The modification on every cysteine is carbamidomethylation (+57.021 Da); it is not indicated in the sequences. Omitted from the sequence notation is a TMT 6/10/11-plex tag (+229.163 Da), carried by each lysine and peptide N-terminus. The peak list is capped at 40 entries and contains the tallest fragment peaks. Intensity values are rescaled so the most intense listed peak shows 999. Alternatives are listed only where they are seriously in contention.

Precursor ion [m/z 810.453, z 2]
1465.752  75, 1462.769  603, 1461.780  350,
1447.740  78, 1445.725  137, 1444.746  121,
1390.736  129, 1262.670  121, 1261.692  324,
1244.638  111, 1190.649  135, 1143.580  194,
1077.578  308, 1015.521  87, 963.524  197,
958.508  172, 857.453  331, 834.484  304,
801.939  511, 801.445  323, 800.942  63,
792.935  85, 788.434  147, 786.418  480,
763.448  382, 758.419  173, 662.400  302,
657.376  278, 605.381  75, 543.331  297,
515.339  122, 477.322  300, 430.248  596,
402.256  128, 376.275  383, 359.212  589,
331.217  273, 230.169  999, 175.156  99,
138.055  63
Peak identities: 230.169 tag ion; 331.217 a1; 359.212 b1; 376.275 y1; 402.256 a2; 430.248 b2; 477.322 y2; 515.339 a3; 543.331 b3; 605.381 y3; 657.376 b4; 662.400 y4; 758.419 a5; 763.448 y5; 786.418 b5; 801.445 precursor-H2O^2+; 801.939 precursor-NH3^2+; 834.484 y6; 857.453 b6; 958.508 b7; 963.524 y7; 1015.521 b8; 1077.578 y8; 1143.580 b9; 1190.649 y9; 1244.638 b10; 1261.692 y10
Sequence: EALNEATGQTK
Reliability: very strong
Chemical formula: C63[13C]8H120N16[15N]2O24 | Calculated monoisotopic mass: 1618.8932 Da | Share of listed intensity explained: 80% | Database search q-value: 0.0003 | Organism: Gallus gallus | Precursor neutral mass: 1618.891 Da

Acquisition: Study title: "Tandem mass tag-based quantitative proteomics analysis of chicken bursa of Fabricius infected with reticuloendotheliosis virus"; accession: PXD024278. The material is from Gallus gallus. Digestion of the proteins employed trypsin. How were the spectra acquired? On Q Exactive Plus, using HCD.